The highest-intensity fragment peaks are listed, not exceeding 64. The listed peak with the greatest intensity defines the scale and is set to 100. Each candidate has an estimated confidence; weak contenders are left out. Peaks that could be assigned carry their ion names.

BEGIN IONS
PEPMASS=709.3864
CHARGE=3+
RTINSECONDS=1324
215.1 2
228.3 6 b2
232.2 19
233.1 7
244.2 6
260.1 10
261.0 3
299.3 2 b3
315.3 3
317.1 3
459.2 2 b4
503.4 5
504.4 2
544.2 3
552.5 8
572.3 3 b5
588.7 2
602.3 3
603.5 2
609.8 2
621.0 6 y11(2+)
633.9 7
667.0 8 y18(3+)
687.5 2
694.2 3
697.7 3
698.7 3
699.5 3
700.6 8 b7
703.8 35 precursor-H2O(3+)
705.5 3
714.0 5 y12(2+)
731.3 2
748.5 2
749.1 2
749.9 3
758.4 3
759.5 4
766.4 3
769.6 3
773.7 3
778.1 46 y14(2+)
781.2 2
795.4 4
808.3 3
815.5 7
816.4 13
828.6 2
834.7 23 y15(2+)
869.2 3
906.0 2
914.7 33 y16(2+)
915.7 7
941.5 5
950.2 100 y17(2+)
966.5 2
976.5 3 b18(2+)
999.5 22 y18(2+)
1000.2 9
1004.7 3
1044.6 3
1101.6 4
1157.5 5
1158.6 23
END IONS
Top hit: KVAC[Carbamidomethyl]IGAWHPSRVAFTVAR
Confidence: 99%
Competing matches: -
Chemical formula: C96H152N30O23S; Calculated mass: 2125.1367 Da; Mass error: +0.3 ppm; Matched intensity: 57%; Bonds covered: 8 of 18; Measured neutral mass: 2125.137 Da

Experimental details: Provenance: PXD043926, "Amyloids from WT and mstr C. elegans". Species sampled: Caenorhabditis elegans. Sample conditions: strain: N2; genotype: wild type; material: whole worms; time: young adult; extract: amyloid enrichment (water-recovered, NaCl-precipitated insoluble fraction). Peptides were generated by digestion with trypsin. Instrument and fragmentation method: Orbitrap Fusion Lumos, HCD. Fragments were measured at unit resolution, so match them within 0.5 m/z.